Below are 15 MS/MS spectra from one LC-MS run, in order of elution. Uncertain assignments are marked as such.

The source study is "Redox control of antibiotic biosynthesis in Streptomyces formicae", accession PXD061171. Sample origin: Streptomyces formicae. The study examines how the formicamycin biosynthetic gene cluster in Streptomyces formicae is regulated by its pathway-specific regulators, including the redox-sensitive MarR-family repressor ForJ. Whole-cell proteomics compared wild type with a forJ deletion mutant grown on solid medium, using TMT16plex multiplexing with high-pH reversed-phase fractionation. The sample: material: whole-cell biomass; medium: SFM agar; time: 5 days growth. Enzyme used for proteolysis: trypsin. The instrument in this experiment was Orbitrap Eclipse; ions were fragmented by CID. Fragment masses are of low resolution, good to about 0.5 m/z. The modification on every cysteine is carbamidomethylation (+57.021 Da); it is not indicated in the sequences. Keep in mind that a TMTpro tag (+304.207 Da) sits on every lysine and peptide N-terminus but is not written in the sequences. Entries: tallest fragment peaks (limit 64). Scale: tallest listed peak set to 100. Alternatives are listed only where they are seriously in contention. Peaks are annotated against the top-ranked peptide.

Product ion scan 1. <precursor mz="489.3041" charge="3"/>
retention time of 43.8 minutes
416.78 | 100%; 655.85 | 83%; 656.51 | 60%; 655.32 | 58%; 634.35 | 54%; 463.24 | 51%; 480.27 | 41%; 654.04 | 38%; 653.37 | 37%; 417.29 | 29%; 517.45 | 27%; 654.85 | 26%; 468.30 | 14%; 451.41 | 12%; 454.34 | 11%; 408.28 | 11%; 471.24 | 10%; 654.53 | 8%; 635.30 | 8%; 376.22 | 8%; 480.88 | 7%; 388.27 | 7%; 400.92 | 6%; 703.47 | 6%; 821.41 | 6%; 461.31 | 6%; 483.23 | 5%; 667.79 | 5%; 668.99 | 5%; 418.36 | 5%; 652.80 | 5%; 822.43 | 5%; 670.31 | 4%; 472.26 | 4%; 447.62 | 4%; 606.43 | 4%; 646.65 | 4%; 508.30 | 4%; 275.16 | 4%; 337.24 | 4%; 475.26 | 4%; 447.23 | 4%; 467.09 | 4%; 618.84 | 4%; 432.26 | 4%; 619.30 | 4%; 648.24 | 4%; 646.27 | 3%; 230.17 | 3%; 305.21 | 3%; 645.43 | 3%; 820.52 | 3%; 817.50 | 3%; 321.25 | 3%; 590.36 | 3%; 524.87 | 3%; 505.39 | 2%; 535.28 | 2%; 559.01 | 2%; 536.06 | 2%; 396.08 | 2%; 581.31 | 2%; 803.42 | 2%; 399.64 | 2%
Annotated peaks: y1 +K = 451.41, y4++ +PQR = 416.78, b2 +LS = 505.39, b3 +E = 634.35, a3 = 606.43, b3 iso1 = 635.30
Match: LSEPQRK (prob. 0.35); else something unlisted (prob. 0.65)

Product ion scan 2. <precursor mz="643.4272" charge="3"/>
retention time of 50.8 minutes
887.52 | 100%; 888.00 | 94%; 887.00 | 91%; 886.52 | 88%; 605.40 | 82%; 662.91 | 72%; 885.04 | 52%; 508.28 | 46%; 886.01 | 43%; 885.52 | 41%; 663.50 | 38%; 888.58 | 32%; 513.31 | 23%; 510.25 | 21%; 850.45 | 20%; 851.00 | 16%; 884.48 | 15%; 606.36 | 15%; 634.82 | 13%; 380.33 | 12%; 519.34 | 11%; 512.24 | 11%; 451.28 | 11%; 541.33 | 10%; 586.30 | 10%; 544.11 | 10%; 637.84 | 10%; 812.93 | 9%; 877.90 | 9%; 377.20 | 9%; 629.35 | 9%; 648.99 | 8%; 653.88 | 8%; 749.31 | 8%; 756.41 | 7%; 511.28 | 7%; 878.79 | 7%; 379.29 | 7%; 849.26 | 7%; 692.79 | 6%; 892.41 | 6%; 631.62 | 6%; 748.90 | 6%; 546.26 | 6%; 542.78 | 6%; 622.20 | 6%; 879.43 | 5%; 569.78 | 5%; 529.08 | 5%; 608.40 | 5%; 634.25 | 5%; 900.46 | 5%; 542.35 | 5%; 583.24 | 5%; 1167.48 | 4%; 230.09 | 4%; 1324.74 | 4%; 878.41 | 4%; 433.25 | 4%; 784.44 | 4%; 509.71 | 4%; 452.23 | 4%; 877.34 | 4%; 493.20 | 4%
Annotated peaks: no ion series assigned
Match: no reliable match

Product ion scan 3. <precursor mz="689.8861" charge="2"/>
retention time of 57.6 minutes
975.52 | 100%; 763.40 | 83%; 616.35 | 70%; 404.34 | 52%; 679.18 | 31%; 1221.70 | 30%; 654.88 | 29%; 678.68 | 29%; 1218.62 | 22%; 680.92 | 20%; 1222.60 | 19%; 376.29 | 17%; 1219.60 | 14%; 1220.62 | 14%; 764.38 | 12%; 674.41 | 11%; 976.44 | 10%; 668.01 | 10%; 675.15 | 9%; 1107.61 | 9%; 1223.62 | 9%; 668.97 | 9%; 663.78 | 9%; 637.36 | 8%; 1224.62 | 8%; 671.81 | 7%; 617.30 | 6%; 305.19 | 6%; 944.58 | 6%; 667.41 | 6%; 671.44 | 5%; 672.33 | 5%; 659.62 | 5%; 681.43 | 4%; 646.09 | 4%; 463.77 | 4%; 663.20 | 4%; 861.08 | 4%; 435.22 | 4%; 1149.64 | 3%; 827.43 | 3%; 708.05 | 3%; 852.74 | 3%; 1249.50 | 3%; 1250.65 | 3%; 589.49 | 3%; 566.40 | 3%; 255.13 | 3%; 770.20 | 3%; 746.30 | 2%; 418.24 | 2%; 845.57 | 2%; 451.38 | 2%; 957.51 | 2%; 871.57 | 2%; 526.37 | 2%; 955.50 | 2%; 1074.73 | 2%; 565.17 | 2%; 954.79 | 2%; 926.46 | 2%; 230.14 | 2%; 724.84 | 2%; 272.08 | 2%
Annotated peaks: y2 +PR = 272.08, y3 +Y = 435.22, y7 = 763.40, y9 +PD = 975.52, b1 +V = 404.34, b3 +PD = 616.35, b6 +AGT = 845.57, b7 +V = 944.58, b8 +Y = 1107.61, y2-NH3 = 255.13, y3-NH3 = 418.24, y6-H2O = 674.41, y7-NH3 = 746.30, y9-H2O = 957.51, b6-H2O = 827.43, b7-H2O = 926.46, a1 = 376.29, precursor-H2O++ = 680.92, y7 iso1 = 764.38, y9 iso1 = 976.44
Match: VPDAGTVYPR (prob. 0.80); else something unlisted (prob. 0.20)

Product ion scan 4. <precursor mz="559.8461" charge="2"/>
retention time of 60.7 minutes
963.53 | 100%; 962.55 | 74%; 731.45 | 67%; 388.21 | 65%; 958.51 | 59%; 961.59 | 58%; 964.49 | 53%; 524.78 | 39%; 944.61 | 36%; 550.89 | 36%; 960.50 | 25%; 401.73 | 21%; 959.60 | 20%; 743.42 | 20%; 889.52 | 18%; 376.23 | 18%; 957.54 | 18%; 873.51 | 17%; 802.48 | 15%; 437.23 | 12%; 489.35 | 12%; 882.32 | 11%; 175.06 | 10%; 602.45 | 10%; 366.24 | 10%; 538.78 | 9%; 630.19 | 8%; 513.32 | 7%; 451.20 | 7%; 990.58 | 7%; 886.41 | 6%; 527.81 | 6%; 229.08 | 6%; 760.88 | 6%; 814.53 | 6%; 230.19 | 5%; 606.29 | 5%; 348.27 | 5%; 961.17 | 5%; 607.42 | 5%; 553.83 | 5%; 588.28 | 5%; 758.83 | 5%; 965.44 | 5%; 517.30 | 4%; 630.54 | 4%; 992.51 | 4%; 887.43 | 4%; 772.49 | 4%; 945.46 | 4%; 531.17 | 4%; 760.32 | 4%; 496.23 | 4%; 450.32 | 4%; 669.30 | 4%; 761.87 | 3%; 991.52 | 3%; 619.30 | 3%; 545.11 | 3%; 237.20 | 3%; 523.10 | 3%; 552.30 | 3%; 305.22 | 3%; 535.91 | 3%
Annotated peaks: y1 +R = 175.06, y4 +AAA = 388.21, y5 +E = 517.30, y6 +L = 630.19, y7 +I = 743.42, b1 +A = 376.23, b2 +I = 489.35, b3 +L = 602.45, b4 +E = 731.45, b5 +A = 802.48, b6 +A = 873.51, b7 +A = 944.61, y2-NH3 = 229.08, a1 = 348.27, precursor-H2O++ = 550.89, b7 iso1 = 945.46
Match: AILEAAAR (prob. 0.95)
Modified residues: only the fixed ones
Elemental formula: C43[13C]7H88N12[15N]2O14
Monoisotopic mass: 1117.6780 Da
Cleavages seen: 7 of 7
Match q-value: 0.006
Protein match: Transcriptional regulator, TetR family (KY5_6526c, A0A291QJ81)
Protein positions: 13-20
Protein's organism: Streptomyces formicae
Order not shown by the fragments: none

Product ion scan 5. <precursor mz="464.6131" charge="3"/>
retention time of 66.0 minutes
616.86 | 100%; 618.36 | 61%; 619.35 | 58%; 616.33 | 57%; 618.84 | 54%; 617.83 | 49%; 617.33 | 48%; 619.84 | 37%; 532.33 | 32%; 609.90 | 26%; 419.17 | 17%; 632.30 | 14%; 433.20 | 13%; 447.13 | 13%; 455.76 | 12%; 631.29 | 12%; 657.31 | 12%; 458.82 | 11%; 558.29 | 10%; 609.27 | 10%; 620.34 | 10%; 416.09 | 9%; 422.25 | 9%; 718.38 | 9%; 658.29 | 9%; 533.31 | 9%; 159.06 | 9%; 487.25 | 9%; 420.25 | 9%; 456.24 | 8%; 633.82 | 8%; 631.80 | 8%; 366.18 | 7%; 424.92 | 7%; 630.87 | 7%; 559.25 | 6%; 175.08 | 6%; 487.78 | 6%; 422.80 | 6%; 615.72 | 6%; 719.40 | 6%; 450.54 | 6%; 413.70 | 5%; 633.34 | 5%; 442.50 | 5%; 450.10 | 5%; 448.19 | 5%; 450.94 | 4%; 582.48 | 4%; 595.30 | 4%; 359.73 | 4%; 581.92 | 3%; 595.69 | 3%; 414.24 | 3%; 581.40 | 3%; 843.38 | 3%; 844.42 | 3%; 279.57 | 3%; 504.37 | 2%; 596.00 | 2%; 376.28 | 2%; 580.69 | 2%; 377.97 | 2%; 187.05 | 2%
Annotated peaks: y1 +R = 175.08, y3 +PF = 419.17, b1 +A = 376.28, b2 +G = 433.20, b3 +V = 532.33, b4 +W = 718.38, b4++ = 359.73, b6++ +VR = 487.25, b8++ +PF = 609.27, y4-NH3 = 558.29, y5-NH3 = 657.31, a3 = 504.37, precursor-H2O+++ = 458.82, Imm-W = 159.06, b3 iso1 = 533.31
Match: AGVWVRPFR (prob. 0.70); else something unlisted (prob. 0.30)

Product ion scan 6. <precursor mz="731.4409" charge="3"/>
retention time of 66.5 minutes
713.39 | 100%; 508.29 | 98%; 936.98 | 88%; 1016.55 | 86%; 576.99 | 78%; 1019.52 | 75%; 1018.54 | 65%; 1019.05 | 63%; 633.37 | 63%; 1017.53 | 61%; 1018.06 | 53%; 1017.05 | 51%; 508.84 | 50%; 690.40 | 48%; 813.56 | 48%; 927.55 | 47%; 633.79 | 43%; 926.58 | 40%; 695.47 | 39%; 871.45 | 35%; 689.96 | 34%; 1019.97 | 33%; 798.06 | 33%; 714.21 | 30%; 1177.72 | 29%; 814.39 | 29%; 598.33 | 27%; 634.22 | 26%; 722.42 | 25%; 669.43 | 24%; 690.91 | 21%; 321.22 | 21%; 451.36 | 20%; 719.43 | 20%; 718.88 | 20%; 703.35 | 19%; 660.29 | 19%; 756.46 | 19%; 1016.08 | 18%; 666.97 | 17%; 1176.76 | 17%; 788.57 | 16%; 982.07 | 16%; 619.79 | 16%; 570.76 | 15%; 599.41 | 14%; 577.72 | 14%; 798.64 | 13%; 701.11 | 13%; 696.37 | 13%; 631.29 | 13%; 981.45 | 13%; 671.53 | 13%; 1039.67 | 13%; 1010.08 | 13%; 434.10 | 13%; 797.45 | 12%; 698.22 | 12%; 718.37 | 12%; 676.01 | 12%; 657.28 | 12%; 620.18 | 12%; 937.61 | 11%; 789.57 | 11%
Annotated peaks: no ion series assigned
Match: unidentified

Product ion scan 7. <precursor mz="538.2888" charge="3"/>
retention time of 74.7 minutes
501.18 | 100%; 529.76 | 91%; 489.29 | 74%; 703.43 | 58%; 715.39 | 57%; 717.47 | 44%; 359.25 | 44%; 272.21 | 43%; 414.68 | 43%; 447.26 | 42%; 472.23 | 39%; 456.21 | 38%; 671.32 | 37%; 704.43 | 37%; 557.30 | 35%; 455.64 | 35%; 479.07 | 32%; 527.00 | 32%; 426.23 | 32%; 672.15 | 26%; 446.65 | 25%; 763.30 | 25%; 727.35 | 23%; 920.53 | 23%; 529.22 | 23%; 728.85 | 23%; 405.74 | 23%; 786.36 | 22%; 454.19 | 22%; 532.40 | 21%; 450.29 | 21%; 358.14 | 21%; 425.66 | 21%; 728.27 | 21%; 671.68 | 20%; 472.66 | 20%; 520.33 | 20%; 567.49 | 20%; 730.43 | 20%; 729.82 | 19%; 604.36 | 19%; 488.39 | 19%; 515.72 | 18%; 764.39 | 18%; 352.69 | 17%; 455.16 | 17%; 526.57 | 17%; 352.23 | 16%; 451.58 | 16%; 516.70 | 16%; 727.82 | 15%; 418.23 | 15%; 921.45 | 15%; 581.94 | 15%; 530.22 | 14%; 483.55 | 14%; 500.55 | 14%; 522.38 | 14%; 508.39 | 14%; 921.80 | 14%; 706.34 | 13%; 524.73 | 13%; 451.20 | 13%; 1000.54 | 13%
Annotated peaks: no ion series assigned
Match: not identified

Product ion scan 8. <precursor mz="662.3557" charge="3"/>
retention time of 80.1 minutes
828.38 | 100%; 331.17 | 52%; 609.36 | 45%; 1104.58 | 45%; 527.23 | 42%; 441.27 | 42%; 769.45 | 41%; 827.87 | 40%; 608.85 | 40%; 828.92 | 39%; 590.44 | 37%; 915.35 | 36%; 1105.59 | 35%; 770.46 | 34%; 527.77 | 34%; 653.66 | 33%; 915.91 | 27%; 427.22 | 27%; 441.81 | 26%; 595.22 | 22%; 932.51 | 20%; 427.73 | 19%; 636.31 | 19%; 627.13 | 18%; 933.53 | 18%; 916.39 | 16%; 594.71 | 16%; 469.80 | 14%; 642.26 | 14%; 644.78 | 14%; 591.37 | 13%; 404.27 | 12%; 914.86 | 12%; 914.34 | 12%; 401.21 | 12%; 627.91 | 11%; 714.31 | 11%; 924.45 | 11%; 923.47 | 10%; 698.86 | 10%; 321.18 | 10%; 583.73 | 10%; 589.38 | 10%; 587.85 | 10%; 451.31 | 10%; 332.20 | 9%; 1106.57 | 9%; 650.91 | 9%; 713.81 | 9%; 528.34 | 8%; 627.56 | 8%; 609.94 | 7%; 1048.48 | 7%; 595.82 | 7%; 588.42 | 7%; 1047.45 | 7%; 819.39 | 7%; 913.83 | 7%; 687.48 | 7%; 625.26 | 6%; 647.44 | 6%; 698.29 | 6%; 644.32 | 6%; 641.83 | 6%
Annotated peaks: no ion series assigned
Match: no confident match

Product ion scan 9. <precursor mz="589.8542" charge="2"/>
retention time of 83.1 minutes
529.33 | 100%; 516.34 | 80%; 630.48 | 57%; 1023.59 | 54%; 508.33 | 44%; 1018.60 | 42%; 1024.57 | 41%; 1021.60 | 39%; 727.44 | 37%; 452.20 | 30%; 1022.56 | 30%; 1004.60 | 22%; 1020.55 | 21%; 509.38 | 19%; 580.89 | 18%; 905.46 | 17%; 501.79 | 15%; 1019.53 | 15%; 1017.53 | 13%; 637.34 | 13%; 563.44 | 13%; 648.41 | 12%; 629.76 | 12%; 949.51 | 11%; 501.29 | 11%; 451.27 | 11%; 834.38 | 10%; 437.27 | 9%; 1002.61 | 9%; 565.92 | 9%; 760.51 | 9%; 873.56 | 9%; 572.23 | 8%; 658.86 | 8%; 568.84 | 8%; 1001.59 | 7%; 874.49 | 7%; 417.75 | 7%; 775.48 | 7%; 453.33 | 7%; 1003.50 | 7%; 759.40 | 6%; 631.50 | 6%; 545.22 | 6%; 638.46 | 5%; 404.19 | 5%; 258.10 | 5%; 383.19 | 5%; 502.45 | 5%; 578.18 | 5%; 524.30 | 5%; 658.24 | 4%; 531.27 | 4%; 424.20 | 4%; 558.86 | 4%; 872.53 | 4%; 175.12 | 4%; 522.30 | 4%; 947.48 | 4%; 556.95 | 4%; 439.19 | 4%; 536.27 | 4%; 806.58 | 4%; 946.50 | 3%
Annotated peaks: y1 +R = 175.12, y5 = 630.48, y6 +P = 727.44, b1 +F = 452.20, b3 +PV = 648.41, b4 +W = 834.38, b5 +A = 905.46, b6 +V = 1004.60, a1 = 424.20, a4 = 806.58, precursor-H2O++ = 580.89, b1 iso1 = 453.33, y5 iso1 = 631.50
Match: FPVWAVR (prob. 0.90)
Modified residues: only the fixed ones
Elemental formula: C52[13C]7H88N12[15N]2O11
Monoisotopic mass: 1177.6933 Da
Cleavages seen: 6 of 6
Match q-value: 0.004
Protein match: GCN5-related N-acetyltransferase (KY5_6335c, A0A291QIS5)
Protein positions: 63-69
Protein's organism: Streptomyces formicae
Order not shown by the fragments: none

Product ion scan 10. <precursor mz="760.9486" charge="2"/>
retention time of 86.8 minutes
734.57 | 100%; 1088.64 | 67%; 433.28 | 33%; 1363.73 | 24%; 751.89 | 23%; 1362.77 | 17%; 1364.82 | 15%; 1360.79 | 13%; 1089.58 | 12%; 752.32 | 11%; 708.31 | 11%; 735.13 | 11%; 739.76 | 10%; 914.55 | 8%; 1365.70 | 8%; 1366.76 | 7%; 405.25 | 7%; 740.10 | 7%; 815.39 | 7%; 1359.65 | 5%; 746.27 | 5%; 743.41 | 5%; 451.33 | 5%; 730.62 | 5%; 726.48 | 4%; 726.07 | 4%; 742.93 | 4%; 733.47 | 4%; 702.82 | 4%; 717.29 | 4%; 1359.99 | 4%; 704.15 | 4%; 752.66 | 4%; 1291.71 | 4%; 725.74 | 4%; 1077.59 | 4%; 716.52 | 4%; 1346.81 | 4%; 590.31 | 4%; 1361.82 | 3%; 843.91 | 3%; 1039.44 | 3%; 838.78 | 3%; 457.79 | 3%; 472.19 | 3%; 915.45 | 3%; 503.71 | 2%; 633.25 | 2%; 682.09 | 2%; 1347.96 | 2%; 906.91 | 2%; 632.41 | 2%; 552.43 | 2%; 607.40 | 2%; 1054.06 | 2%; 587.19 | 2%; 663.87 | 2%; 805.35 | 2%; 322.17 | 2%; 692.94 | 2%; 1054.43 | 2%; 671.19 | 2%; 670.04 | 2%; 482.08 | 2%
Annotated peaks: y5 = 607.40, y7 +VV = 805.35, y9 +PW = 1088.64, b1 +Q = 433.28, b3 +PW = 716.52, b4 +V = 815.39, b5 +V = 914.55, b6 +Y = 1077.59, b9 +GVL = 1346.81, y5-NH3 = 590.31, a1 = 405.25, precursor-H2O++ = 751.89, b5 iso1 = 915.45, y9 iso1 = 1089.58, b9 iso1 = 1347.96
Match: QPWVVYGVLR (prob. 0.70); else something unlisted (prob. 0.30)

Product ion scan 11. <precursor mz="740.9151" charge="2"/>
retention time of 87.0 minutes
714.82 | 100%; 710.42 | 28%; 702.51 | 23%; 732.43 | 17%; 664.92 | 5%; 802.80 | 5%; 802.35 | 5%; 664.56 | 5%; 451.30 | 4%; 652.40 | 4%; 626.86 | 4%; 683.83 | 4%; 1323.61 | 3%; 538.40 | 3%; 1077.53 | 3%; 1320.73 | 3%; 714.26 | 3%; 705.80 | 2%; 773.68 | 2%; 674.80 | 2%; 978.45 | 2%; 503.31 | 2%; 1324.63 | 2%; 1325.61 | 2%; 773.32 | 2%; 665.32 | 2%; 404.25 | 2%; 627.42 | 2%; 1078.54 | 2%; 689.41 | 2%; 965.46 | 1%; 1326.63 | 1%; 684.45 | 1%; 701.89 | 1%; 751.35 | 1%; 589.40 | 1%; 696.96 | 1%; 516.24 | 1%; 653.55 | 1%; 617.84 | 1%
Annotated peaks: y8 = 1077.53, a8 = 1320.73
Match: VVWFELNRN (prob. 0.90)
Modified residues: only the fixed ones
Elemental formula: C63[13C]7H106N16[15N]2O17
Monoisotopic mass: 1479.8159 Da
Cleavages seen: 1 of 8
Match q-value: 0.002
Protein match: protein-serine/threonine phosphatase (KY5_5165c, A0A291QFE6)
Protein positions: 623-631
Protein's organism: Streptomyces formicae
Order not shown by the fragments: V2-N9

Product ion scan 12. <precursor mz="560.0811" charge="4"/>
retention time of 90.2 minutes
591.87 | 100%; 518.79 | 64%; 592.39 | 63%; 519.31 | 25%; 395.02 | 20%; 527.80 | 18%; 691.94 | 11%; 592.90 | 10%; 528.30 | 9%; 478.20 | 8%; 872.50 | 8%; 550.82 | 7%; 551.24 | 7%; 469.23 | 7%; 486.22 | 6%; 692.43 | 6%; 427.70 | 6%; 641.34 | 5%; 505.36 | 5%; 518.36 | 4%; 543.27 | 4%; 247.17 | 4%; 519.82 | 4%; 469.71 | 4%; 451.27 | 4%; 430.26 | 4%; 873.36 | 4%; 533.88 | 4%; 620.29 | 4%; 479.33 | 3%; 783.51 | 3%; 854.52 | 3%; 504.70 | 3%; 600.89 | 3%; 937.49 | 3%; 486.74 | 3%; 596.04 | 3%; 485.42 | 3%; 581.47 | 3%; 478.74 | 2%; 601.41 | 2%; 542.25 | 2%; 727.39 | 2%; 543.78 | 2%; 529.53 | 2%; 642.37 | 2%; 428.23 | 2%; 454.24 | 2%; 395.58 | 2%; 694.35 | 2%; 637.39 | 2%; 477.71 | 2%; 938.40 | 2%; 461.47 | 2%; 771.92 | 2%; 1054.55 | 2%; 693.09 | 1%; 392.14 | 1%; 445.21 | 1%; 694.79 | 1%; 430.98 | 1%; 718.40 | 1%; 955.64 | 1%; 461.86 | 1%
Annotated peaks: no ion series assigned
Match: unknown

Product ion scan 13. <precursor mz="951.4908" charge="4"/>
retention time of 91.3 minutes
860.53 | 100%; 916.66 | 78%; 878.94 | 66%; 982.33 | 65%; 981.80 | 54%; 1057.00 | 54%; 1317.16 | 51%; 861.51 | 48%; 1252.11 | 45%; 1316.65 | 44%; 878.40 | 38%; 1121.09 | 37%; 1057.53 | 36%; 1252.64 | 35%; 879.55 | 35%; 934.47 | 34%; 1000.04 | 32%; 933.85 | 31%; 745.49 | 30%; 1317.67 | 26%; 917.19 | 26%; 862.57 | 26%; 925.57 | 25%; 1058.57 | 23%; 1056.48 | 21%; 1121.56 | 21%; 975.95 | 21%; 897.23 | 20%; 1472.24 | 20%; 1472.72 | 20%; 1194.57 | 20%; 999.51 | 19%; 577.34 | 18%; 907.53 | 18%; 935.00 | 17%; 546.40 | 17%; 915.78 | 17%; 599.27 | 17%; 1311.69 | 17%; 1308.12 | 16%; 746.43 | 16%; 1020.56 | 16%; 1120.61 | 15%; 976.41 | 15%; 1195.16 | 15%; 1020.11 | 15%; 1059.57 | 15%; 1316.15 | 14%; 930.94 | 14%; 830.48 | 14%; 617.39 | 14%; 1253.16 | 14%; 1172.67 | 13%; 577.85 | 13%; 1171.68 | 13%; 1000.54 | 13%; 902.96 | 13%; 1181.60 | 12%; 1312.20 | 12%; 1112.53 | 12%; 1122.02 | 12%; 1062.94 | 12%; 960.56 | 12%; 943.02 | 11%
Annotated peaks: no ion series assigned
Match: unknown

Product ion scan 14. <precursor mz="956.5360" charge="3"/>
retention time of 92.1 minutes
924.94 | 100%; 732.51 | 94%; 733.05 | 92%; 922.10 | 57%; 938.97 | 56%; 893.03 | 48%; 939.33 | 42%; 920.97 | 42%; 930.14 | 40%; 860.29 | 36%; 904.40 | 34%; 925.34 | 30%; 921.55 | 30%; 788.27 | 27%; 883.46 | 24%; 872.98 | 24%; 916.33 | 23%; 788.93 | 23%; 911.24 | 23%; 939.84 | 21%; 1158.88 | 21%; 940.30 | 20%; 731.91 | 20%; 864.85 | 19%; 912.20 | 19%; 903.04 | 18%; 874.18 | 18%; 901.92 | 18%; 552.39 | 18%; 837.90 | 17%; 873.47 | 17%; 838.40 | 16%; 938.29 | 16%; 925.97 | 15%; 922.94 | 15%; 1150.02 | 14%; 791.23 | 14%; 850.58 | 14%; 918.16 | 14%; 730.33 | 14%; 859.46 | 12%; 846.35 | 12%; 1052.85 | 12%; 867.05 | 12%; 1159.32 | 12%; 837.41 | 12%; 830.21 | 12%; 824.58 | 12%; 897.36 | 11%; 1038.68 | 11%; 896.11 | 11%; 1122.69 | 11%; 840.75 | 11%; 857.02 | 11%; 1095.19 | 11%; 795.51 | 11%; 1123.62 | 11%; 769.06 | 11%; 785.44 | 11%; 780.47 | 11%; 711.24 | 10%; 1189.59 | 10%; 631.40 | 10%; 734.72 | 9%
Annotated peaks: no ion series assigned
Match: no confident match

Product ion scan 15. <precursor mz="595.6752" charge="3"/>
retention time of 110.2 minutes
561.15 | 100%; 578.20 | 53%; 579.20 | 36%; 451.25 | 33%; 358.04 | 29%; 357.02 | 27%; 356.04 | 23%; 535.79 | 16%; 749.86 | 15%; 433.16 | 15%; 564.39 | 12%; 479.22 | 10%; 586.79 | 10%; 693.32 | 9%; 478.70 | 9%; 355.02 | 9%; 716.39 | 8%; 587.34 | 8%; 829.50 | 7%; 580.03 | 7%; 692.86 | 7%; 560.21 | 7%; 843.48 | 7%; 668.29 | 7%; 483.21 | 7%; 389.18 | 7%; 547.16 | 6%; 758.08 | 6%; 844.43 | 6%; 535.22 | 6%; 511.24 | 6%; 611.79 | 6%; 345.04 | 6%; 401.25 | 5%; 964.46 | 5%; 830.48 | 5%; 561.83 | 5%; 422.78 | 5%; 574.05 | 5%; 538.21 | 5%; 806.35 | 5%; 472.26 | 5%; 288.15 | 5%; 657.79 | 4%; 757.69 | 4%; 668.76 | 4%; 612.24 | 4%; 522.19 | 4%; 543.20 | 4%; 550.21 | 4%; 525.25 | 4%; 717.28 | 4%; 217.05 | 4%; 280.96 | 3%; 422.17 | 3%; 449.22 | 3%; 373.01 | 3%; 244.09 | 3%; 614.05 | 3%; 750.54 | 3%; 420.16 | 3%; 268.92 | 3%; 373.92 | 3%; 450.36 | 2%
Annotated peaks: no ion series assigned
Match: no confident match